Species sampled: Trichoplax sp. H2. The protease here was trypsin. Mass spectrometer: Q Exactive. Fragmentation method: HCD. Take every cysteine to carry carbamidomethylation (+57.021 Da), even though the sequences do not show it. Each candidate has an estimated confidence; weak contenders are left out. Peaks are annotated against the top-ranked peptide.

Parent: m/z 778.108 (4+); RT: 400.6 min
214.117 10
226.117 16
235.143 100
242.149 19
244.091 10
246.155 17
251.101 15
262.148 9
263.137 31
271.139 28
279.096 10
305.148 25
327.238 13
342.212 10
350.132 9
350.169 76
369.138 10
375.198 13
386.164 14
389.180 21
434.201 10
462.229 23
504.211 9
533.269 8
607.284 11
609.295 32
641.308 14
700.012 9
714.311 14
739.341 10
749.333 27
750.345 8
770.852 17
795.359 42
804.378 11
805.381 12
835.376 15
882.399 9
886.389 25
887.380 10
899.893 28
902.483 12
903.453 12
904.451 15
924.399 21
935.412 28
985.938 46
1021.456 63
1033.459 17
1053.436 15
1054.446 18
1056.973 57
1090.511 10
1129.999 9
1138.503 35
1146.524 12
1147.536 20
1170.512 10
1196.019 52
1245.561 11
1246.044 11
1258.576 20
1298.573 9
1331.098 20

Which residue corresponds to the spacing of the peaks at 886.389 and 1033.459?
Delta = 147.070; match: phenylalanine (F) (residue mass 147.068).

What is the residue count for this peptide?
Length: 28 residues.

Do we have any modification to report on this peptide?
No, there is none to report.

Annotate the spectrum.
y7 at 749.333 | y8 at 886.389 | y9 at 1033.459 | y10 at 1170.512 | y11 at 1298.573 | y12 2+ at 714.311 | y13 2+ at 770.852 | y14 2+ at 835.376 | y15 2+ at 899.893 | y16 2+ at 935.412 | y17 2+ at 985.938 | y18 2+ at 1021.456 | y19 2+ at 1056.973 | y20 2+ at 1138.503 | y21 2+ at 1196.019 | y22 2+ at 1245.561 | b3 at 350.169 | y20-NH3 2+ at 1129.999 | internal NV at 214.117 | internal VY-CO at 235.143 | internal DY-CO at 251.101 | internal VY at 263.137 | internal VGN at 271.139 | internal DY at 279.096 | internal DYA at 350.132 | internal GNVD at 386.164 | internal YVGN at 434.201

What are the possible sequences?
1) SVYVGNVDYAATAEELEQHFHGCGSVNR - near certain

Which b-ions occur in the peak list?
b3.

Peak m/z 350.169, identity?
m/z 350.169 is assigned as b3, that is, the first 3 residues (SVY), charge 1+.

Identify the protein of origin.
RRM domain-containing protein (TRIADDRAFT_30657, B3S7G2, Trichoplax adhaerens), residues 12 to 39.